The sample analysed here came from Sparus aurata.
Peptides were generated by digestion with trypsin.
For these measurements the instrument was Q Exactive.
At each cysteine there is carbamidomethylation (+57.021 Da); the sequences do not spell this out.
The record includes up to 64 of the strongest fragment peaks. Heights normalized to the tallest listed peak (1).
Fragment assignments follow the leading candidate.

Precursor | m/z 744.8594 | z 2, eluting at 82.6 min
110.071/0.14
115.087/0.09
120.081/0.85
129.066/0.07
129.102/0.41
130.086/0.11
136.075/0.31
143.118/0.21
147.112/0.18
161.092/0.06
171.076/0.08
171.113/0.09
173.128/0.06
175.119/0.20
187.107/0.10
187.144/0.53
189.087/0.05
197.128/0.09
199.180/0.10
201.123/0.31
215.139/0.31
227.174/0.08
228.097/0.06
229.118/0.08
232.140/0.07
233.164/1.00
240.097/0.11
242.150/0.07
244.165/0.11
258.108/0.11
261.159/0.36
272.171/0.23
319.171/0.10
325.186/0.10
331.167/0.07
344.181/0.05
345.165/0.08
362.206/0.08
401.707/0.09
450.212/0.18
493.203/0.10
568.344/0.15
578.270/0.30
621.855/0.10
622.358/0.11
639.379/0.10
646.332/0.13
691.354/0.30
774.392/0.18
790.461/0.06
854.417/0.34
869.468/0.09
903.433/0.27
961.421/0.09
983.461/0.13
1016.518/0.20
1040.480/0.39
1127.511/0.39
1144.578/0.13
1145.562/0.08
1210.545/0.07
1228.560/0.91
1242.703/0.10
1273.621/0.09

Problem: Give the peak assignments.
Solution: 175.119 y1, 232.140 y2, 319.171 y3, 450.212 y4, 578.270 y5, 691.354 y6, 854.417 y7, 983.461 y8, 1040.480 y9, 1127.511 y10, 1228.560 y11, 261.159 b2, 362.206 b3, 1210.545 y11-H2O, 233.164 a2, 161.092 TS-CO internal, 171.076 TS-H2O internal, 187.144 IT-CO internal, 189.087 TS internal, 197.128 IT-H2O internal, 215.139 IT internal, 242.150 IQ internal, 120.081 imm(F), 136.075 imm(Y)

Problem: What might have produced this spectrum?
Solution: FITSGEYIQMSGR
Reliability: very high, 99%

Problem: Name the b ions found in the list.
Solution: b2 and b3.

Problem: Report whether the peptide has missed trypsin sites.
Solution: Missed sites: 0.

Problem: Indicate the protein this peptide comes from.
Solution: Exosome RNA helicase MTR4 (MTREX, A0A671V4T6), residues 506 to 518.